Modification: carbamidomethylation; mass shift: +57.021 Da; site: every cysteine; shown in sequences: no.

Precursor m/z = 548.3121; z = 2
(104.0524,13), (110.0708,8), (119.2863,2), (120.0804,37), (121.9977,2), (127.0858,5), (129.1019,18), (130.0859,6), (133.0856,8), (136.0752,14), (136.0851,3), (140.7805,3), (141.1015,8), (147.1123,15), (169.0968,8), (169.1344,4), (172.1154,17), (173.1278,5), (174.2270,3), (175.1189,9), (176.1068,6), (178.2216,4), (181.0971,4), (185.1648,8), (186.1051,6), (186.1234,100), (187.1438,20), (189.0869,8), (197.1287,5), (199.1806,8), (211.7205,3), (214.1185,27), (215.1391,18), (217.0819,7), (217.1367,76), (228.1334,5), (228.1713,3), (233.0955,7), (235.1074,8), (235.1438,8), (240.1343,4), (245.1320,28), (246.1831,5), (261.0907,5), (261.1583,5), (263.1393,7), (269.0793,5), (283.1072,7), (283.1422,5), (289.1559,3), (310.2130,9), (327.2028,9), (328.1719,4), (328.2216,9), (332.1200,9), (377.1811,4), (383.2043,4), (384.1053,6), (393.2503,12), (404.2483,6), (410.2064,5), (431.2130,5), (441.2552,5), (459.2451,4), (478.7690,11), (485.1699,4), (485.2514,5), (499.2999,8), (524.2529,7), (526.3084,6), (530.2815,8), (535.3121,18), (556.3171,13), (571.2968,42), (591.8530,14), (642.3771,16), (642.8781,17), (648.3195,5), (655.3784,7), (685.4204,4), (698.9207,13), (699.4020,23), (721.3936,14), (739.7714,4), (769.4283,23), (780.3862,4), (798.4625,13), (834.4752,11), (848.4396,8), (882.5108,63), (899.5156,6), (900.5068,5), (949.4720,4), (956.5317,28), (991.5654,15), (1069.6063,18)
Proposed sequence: NVLNVYFVK
Chance of being right: 99%
Modifications: none; Theoretical neutral mass: 1094.6124 Da; Mass error: -2.5 ppm; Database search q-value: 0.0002; Observed mass: 1094.610 Da
Labelled peaks: 120.0804 is imm. F | 129.1019 is y1-H2O | 130.0859 is y1-NH3 | 136.0752 is imm. Y | 147.1123 is y1 | 186.1234 is a2 | 214.1185 is b2 | 228.1713 is y2-H2O | 246.1831 is y2 | 327.2028 is b3 | 377.1811 is int. NVY | 393.2503 is y3 | 410.2064 is int. VYF | 524.2529 is int. NVYF | 556.3171 is y4 | 655.3784 is y5 | 769.4283 is y6 | 882.5108 is y7

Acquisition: The sample is from Homo sapiens. Recorded for this sample: material: retinal pigment epithelium, organelle-enriched fraction; clinical group: no AMD (Minnesota Grading System stage 1). Digestion of the proteins employed trypsin. Instrument | Orbitrap Fusion Lumos.